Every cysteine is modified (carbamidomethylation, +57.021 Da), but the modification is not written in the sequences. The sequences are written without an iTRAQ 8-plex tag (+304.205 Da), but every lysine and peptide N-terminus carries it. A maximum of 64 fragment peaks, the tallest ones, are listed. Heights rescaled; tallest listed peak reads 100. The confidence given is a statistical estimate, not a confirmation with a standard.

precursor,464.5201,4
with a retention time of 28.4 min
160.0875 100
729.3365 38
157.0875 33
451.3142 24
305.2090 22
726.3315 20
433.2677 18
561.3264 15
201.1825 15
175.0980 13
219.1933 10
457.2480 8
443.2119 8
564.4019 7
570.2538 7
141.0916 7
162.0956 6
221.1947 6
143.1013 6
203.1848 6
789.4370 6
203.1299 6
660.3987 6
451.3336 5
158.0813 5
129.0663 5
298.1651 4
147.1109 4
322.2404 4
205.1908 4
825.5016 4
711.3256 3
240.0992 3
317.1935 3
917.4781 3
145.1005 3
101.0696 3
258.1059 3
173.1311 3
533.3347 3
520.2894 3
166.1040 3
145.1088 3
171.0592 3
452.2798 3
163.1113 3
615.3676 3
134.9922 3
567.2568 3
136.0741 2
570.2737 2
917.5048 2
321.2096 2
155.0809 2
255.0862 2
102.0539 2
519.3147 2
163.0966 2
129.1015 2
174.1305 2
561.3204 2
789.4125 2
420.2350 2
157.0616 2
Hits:
#1 QQVEQLSSSLK	secure, 99%
Elemental formula: C66[13C]14H139N21[15N]2O26
Precursor error: -8.6 ppm
From protein: Nuclear mitotic apparatus protein 1 (Numa1, E9Q7G0)
Location: 545-555
Species: Mus musculus
Residues the ladder does not order: none
Annotated peaks: Q immonium (101.0696), E immonium (102.0539), tag ion (305.2090), b1 (433.2677), y1 (451.3142), a2 (533.3347), b2 (561.3264), y2 (564.4019), b3 (660.3987), b4 (789.4370), y5 (825.5016), b5 (917.5048)

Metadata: Species of origin: Mus musculus. Conditions of this sample: material: cultured fibroblast cells; time: 24 h treatment; medium: DMEM with 10% fetal bovine serum; mixed in run: normal NIH-3T3 and Ras-transformed NIH-3T3 cells treated with vehicle (DMSO), geldanamycin, PU-H71 or pochoxime A. Proteolytic enzyme: trypsin. Measurements were performed with TripleTOF 5600 as the instrument.